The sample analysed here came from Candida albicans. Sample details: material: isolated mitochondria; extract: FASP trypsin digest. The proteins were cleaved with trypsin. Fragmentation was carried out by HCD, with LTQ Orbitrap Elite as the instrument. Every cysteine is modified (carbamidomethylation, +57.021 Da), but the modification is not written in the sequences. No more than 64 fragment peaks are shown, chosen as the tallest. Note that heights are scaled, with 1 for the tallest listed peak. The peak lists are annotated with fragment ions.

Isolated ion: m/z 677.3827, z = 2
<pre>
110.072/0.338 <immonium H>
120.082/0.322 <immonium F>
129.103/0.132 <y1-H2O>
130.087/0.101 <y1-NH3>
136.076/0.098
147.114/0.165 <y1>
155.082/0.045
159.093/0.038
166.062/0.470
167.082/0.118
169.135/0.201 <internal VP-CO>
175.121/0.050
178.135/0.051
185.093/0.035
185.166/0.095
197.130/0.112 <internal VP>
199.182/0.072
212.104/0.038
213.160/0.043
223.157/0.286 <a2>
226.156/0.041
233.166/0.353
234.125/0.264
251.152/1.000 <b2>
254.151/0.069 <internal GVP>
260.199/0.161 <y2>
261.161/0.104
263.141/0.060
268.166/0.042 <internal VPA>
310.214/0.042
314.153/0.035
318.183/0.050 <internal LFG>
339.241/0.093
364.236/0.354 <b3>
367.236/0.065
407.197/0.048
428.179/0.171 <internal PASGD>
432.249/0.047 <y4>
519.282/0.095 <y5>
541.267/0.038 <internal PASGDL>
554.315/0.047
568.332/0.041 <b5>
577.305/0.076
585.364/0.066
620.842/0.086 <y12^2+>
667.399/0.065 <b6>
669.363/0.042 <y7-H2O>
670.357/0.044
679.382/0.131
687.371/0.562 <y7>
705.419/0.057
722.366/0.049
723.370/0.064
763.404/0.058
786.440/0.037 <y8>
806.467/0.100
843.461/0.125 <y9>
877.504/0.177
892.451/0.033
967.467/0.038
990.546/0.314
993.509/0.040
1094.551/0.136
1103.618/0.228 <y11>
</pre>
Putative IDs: {"IHLFGVPASGDLK": "high"}
Calculated mass: 1352.7452 Da
Precursor mass error: +4.1 ppm
Explained intensity: 57%
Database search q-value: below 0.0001
Likely also present: FITTESVGLMEK (2+, m/z 677.85): b2 261.161, y3 407.197, y5 577.305, y7 763.404, y8 892.451, y10 1094.551